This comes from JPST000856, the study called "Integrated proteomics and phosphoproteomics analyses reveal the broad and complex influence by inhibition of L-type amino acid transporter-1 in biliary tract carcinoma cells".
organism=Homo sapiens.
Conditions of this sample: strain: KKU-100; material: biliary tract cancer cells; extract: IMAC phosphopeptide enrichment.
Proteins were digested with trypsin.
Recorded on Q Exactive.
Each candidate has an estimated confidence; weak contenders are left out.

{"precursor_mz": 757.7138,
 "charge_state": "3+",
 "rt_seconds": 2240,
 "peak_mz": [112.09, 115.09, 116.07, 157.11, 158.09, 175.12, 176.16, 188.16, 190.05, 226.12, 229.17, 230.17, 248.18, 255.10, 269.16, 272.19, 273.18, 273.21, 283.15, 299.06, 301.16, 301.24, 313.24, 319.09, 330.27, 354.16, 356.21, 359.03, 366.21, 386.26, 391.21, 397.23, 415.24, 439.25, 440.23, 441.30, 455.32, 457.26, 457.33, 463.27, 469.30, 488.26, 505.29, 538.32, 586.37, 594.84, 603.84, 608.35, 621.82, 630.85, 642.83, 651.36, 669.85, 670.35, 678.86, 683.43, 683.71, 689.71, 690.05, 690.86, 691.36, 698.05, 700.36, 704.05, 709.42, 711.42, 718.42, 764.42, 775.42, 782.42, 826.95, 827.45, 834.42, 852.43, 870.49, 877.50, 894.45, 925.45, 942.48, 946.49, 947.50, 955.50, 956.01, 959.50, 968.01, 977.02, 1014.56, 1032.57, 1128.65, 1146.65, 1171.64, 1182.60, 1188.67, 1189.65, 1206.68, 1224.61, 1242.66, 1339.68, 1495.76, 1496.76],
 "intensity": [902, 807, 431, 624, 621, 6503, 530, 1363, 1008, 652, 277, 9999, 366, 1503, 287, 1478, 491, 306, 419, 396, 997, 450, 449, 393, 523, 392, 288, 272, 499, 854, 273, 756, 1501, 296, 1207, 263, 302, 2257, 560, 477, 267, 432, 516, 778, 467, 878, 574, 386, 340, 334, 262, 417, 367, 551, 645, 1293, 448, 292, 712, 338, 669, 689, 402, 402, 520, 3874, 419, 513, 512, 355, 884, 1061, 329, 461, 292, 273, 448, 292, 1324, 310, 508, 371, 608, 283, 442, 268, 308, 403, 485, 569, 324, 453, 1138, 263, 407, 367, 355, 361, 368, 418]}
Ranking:
  [Acetyl]-M[Oxidation]EVK[TMT6plex]PPPGRPQPDS[Phospho]GRR (0.90)
Precursor mass error: +0.1 ppm | Intensity explained: 40% | Protein's organism: Homo sapiens | Observed mass: 2270.120 Da | Stretches of unproven order: V3-K4, P5-R16
Fragment assignments:
112.09 imm R-NH3
157.11 y1-H2O
158.09 y1-NH3
175.12 y1
190.05 b1
230.17 whole tag
255.10 b2-CH4SO
319.09 b2
354.16 b3-CH4SO
457.26 y4-H3PO4
711.42 b4-CH4SO
775.42 b4
894.45 y8-H3PO4
968.01 y15-H2O^2
977.02 y15^2